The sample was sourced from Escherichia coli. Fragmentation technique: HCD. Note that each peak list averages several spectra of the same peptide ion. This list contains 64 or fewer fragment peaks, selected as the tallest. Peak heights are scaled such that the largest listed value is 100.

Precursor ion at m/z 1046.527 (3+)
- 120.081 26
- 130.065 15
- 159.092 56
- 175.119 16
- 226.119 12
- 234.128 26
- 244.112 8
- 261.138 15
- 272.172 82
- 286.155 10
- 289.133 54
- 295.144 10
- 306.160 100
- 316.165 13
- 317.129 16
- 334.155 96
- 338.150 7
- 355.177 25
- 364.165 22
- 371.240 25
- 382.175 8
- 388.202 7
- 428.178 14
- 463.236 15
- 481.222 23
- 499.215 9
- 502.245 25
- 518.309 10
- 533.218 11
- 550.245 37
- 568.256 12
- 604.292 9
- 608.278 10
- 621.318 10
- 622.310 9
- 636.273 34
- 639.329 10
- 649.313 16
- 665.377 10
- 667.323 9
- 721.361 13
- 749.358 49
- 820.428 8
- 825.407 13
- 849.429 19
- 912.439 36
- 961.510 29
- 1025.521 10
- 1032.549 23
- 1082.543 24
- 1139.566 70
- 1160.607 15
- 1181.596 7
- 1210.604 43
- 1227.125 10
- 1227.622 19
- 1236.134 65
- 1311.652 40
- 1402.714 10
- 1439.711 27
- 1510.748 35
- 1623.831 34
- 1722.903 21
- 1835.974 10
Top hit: WFFSVPQSDAHLVLAQTAGGLSC(+57.02)FFVPR - 99%
Monoisotopic mass: 3136.5593 Da | Backbone bonds with an ion: 21 of 27 | Stretches of unproven order: W1-F2, P6-H11
Ion assignments:
- 120.081 26 = imm F
- 130.065 15 = n/a
- 159.092 56 = imm W
- 175.119 16 = y1+
- 226.119 12 = int. PQ
- 234.128 26 = n/a
- 244.112 8 = n/a
- 261.138 15 = n/a
- 272.172 82 = y2+
- 286.155 10 = n/a
- 289.133 54 = n/a
- 295.144 10 = int. FF
- 306.160 100 = a2+
- 316.165 13 = n/a
- 317.129 16 = n/a
- 334.155 96 = b2+
- 338.150 7 = n/a
- 355.177 25 = n/a
- 364.165 22 = int. FFS-H2O
- 371.240 25 = y3+
- 382.175 8 = int. FFS
- 388.202 7 = n/a
- 428.178 14 = int. PQSD
- 463.236 15 = n/a
- 481.222 23 = b3+
- 499.215 9 = int. PQSDA
- 502.245 25 = n/a
- 518.309 10 = y4+
- 533.218 11 = n/a
- 550.245 37 = b4-H2O+
- 568.256 12 = b4+
- 604.292 9 = n/a
- 608.278 10 = n/a
- 621.318 10 = n/a
- 622.310 9 = n/a
- 636.273 34 = int. PQSDAH
- 639.329 10 = a5+
- 649.313 16 = b5-H2O+
- 665.377 10 = y5+
- 667.323 9 = b5+
- 721.361 13 = n/a
- 749.358 49 = b13-NH3++
- 820.428 8 = n/a
- 825.407 13 = y6+
- 849.429 19 = n/a
- 912.439 36 = y7+
- 961.510 29 = n/a
- 1025.521 10 = y8+
- 1032.549 23 = n/a
- 1082.543 24 = y9+
- 1139.566 70 = y10+
- 1160.607 15 = n/a
- 1181.596 7 = n/a
- 1210.604 43 = y11+
- 1227.125 10 = y23-H2O++
- 1227.622 19 = y23-NH3++
- 1236.134 65 = y23++
- 1311.652 40 = y12+
- 1402.714 10 = y26++
- 1439.711 27 = y13+
- 1510.748 35 = y14+
- 1623.831 34 = y15+
- 1722.903 21 = y16+
- 1835.974 10 = y17+